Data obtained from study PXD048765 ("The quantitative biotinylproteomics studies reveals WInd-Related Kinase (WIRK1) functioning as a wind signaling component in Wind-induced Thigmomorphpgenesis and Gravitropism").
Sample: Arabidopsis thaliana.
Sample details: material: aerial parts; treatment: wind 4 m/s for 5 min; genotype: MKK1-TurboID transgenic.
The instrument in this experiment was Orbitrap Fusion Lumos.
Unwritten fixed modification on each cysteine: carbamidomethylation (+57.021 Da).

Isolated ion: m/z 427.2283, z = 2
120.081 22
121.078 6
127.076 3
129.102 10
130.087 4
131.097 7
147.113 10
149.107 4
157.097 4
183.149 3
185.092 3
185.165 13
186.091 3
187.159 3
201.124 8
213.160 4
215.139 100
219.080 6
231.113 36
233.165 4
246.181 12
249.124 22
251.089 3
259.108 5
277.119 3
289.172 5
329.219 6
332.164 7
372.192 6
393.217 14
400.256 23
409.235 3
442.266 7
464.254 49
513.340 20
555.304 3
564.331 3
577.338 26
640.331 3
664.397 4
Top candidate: EFLAM[Oxidation]VK
Match confidence: 99%
Modifications: oxidation on M5
Calculated mass: 852.4415 Da
Mass error: +0.6 ppm
Bonds covered: 5 of 6
Observed mass: 852.442 Da
Annotation: 464.254 -> y4; 577.338 -> y5; 400.256 -> y4-CH4SO; 120.081 -> immonium F; 249.124 -> a2; 513.340 -> y5-CH4SO; 393.217 -> y3; 246.181 -> y2; 147.113 -> y1; 129.102 -> y1-H2O; 332.164 -> int. LAM[Oxidation]; 372.192 -> b3-H2O; 329.219 -> y3-CH4SO; 289.172 -> y5++; 259.108 -> b2-H2O; 130.087 -> y1-NH3; 277.119 -> b2